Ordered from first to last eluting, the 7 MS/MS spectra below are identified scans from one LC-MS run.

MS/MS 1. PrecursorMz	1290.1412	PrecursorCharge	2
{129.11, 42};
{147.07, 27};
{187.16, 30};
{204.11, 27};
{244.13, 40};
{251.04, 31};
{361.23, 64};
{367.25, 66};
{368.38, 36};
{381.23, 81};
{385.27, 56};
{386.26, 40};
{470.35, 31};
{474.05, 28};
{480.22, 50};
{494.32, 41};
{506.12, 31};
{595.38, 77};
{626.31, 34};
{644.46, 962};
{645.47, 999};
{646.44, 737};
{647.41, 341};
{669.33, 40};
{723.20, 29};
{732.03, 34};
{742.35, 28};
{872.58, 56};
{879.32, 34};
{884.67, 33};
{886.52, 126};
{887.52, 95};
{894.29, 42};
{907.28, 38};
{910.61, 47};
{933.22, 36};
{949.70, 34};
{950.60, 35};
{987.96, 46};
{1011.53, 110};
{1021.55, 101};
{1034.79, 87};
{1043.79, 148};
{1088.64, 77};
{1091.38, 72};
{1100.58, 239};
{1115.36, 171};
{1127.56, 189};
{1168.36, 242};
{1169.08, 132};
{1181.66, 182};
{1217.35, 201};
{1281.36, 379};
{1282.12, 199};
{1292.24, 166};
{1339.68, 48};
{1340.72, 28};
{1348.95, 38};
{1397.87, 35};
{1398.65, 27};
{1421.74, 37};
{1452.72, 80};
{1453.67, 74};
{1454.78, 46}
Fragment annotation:
ion	m/z
precursor-H2O 2+	1281.36
b24 2+	1217.35
y11	1127.56
b23 2+	1181.66
b21 2+	1043.79
y8	886.52
b9	1011.53
y3	381.23
b14	1452.72
y5	595.38
b13	1339.68
y19 2+	987.96
y1-H2O	129.11
y4	494.32
b13 isotope	1340.72
y1	147.07
Sequences that fit:
  TSSESIYSRPGSSIPGSPGHTIYAK [almost certain, 99%]

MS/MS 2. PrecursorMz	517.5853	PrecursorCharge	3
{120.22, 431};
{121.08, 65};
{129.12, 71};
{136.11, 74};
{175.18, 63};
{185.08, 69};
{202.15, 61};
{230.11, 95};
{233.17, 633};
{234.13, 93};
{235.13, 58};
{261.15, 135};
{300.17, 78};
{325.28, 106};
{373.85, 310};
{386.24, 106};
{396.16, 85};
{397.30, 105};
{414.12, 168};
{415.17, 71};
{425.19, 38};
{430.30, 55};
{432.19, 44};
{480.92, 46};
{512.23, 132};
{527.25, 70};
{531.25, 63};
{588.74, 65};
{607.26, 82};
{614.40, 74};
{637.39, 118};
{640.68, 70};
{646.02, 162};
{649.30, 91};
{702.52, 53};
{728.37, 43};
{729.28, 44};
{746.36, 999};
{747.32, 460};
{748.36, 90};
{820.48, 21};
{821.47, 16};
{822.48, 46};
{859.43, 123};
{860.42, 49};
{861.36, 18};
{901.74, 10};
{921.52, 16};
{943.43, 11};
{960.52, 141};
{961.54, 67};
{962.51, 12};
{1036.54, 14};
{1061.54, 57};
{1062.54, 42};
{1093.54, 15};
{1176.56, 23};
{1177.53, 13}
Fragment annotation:
ion	m/z
y6	746.36
a2	233.17
y6 isotope	747.32
imm(F)	120.22
y6 2+	373.85
y11 2+	646.02
y8	960.52
b2	261.15
y4	512.23
y7	859.43
y5 2+	325.28
y5	649.30
y8 isotope	961.54
y10 2+	588.74
y1	175.18
y9 2+	531.25
y9	1061.54
y7 2+	430.30
y12 2+	702.52
y7 isotope	860.42
y8 2+	480.92
y6-NH3	729.28
y6-H2O	728.37
y9 isotope	1062.54
y3	425.19
y10	1176.56
y10 isotope	1177.53
Sequences that fit:
  FLNDTTLPHSCFR [almost certain, 99%]

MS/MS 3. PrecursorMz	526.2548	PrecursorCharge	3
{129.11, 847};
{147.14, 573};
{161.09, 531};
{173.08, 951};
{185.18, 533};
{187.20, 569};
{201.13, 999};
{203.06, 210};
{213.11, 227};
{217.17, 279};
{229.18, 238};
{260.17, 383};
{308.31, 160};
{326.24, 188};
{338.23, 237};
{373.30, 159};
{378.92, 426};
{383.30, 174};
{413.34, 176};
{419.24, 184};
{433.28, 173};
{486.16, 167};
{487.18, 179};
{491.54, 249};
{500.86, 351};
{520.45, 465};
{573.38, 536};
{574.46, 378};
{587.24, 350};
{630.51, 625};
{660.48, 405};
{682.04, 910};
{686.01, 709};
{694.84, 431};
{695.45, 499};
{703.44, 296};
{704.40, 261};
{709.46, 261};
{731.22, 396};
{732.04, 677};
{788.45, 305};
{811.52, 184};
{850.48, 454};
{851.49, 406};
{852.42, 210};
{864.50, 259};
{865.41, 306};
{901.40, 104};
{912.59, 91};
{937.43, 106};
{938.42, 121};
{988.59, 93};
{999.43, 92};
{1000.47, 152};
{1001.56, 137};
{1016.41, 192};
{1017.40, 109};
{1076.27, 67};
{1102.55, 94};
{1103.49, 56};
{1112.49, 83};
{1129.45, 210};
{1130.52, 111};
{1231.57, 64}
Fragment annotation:
ion	m/z
y1-H2O	129.11
y11 2+	630.51
y1	147.14
y3 2+	187.20
a2	161.09
y12 2+	694.84
y2	260.17
y8 2+	500.86
b4 2+	217.17
b4	433.28
y3	373.30
y8	1000.47
Sequences that fit:
  STEDGSHDDLFLIK [almost certain, 99%]

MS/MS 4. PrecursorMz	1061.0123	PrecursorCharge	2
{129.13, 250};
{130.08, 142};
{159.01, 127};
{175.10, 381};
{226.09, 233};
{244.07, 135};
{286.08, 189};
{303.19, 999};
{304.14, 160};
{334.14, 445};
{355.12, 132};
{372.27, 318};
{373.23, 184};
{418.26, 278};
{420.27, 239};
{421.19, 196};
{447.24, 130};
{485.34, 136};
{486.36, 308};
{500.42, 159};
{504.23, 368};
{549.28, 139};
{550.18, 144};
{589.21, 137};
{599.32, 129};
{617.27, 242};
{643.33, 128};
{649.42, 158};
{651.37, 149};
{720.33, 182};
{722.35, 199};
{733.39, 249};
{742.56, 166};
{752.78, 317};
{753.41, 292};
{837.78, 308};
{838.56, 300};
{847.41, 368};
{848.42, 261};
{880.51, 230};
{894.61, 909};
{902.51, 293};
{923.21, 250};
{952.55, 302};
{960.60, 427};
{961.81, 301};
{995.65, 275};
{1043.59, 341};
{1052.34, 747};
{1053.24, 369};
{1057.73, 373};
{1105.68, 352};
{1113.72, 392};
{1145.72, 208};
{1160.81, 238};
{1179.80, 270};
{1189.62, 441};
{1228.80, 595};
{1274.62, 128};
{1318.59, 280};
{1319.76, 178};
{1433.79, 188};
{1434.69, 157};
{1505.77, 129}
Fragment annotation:
ion	m/z
y2	303.19
y16 2+	894.61
precursor-H2O 2+	1052.34
b3	334.14
y10	1189.62
y8	960.60
y1	175.10
b5	504.23
y7	847.41
y13 2+	752.78
y15 2+	837.78
y11	1318.59
y3	418.26
y6	733.39
b6	617.27
y2-NH3	286.08
y12	1433.79
y11 isotope	1319.76
y12 isotope	1434.69
b4	447.24
b6-H2O	599.32
b12	1274.62
Sequences that fit:
  SMDLGIADETKLNTVDDQR [almost certain, 99%]

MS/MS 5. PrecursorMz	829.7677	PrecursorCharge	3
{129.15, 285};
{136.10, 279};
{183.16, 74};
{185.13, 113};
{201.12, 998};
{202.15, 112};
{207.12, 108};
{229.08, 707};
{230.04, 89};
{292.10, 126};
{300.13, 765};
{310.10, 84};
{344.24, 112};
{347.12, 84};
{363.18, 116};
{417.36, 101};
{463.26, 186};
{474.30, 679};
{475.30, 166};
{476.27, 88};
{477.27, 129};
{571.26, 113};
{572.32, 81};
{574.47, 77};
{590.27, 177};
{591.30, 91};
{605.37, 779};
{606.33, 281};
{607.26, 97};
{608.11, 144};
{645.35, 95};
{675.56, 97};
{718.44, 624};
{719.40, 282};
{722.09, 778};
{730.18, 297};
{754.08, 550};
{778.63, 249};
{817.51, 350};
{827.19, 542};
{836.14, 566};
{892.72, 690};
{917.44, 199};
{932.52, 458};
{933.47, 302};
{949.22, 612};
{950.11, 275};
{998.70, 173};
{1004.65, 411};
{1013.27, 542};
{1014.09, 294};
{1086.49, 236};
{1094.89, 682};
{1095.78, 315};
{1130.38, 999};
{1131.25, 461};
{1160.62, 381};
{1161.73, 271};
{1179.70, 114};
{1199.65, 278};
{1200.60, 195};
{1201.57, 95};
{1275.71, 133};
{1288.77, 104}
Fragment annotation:
ion	m/z
y20 2+	1130.38
a2	201.12
y6	605.37
b12 2+	722.09
b3	300.13
b2	229.08
y16 2+	892.72
y19 2+	1094.89
y5	474.30
y7	718.44
y17 2+	949.22
b14 2+	836.14
y20 3+	754.08
y18 2+	1013.27
y15 2+	827.19
y9	932.52
y11	1160.62
y8	817.51
y9 isotope	933.47
y19 3+	730.18
y1-H2O	129.15
y7 isotope	719.40
y6 isotope	606.33
imm(Y)	136.10
b10	1199.65
y11 isotope	1161.73
b13 2+	778.63
b9	1086.49
b10 isotope	1200.60
b4	463.26
b17-H2O 2+	998.70
y5 isotope	475.30
y12	1288.77
y4	417.36
y12 2+	645.35
Sequences that fit:
  DIAYQLMHNIKDIDVIMGGGRK [almost certain, 99%]

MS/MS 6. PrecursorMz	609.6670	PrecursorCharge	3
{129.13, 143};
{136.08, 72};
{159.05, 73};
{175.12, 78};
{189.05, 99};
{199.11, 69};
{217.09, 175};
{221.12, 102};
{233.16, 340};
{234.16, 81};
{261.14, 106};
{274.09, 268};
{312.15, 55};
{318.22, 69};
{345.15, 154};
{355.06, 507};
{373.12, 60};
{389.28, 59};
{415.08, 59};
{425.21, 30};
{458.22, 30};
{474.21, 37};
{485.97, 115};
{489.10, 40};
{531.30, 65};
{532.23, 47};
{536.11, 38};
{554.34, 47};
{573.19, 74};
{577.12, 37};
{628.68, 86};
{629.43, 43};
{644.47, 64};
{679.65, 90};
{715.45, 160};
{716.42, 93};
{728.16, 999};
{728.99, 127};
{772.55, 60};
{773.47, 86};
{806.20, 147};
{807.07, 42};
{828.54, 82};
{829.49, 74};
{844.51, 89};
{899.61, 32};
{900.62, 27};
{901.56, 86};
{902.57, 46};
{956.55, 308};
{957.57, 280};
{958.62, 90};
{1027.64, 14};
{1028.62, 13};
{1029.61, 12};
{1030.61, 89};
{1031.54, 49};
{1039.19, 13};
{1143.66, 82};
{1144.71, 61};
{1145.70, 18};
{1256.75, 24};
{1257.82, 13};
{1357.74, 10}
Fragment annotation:
ion	m/z
y13 2+	728.16
b4-H2O	355.06
b3	274.09
b2	217.09
a4	345.15
y15 2+	806.20
y13 3+	485.97
a2	189.05
y12 2+	679.65
y9	1030.61
y8	901.56
y11 2+	628.68
y10	1143.66
y1	175.12
b2-H2O	199.11
y10 isotope	1144.71
b4	373.12
y7	772.55
y9 isotope	1031.54
y8 isotope	902.57
y11	1256.75
y11 isotope	1257.82
y12	1357.74
Sequences that fit:
  SEGVPTILEEAKELVGR [almost certain, 98%]

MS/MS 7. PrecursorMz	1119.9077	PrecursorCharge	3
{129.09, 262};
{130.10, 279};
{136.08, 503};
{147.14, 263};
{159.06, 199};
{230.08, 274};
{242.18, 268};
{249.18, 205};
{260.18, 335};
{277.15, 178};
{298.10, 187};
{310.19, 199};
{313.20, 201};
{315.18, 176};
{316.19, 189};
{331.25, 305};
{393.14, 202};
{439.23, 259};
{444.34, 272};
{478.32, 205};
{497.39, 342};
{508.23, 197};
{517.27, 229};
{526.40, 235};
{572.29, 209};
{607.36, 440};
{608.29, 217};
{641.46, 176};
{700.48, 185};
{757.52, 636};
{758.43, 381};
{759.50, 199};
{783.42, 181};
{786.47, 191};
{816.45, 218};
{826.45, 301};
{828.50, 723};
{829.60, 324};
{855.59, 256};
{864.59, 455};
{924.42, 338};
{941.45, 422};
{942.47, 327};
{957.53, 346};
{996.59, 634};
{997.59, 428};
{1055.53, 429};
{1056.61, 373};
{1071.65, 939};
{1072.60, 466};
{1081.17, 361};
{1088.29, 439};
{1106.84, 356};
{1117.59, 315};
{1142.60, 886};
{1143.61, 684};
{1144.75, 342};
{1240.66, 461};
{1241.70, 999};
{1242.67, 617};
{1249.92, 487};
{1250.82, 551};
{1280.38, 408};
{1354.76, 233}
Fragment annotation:
ion	m/z
y12	1241.70
y10	1071.65
y11	1142.60
y8	828.50
y11 isotope	1143.61
y7	757.52
y12 isotope	1242.67
imm(Y)	136.08
y10 isotope	1072.60
b17 2+	864.59
b6-H2O	607.36
b10	1055.53
y7 isotope	758.43
y9	957.53
b9	924.42
y2	260.18
y8 isotope	829.60
y3	331.25
y1-NH3	130.10
y4	444.34
y2-H2O	242.18
y1	147.14
y1-H2O	129.09
b4	439.23
b17-H2O 2+	855.59
b5	526.40
y13	1354.76
y15 2+	816.45
y5	572.29
y3-H2O or b6 2+	313.20
b3	310.19
b5-H2O	508.23
y6	700.48
Sequences that fit:
  [Gln->pyro-Glu]-QVVESVGNQMGVGKESDIYIVANEAGQQLALK [almost certain, 99%]

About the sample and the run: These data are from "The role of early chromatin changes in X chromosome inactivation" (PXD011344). The sample comes from Mus musculus. Sample details: strain: TX1072 female embryonic stem cell line or derived clone; material: embryonic stem cell nuclear extract; extract: anti-FLAG immunoprecipitation, on-bead digest. Enzyme used for proteolysis: trypsin. Acquisition: HCD on Orbitrap Fusion. Fragment masses are of low resolution, good to about 0.5 m/z.